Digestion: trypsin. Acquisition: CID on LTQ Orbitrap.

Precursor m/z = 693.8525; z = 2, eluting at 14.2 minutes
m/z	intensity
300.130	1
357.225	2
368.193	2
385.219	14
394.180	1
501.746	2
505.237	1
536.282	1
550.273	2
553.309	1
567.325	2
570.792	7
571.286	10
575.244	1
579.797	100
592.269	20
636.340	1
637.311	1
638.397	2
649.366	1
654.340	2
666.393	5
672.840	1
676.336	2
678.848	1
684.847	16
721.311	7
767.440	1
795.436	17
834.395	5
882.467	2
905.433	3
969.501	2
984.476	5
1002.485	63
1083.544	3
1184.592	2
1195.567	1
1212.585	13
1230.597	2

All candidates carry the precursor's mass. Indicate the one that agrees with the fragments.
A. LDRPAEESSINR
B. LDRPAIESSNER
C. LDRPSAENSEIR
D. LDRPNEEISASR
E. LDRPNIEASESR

B (LDRPAIESSNER). The counts of b and y ions that match are 9 for A, 17 for B, 7 for C, 7 for D and 7 for E.

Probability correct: 99%
Matched peaks:
357.225  a3
368.193  b3-NH3
385.219  b3
501.746  y9^2+
505.237  y4
536.282  b5-NH3
553.309  b5
570.792  y10-H2O^2+
571.286  y10-NH3^2+
575.244  y5-NH3
579.797  y10^2+
592.269  y5
637.311  y11^2+
638.397  a6
649.366  b6-NH3
666.393  b6
684.847  prec-H2O^2+
721.311  y6
767.440  a7
795.436  b7
834.395  y7
882.467  b8
905.433  y8
969.501  b9
984.476  y9-H2O
1002.485  y9
1083.544  b10
1184.592  a11
1195.567  b11-NH3
1212.585  b11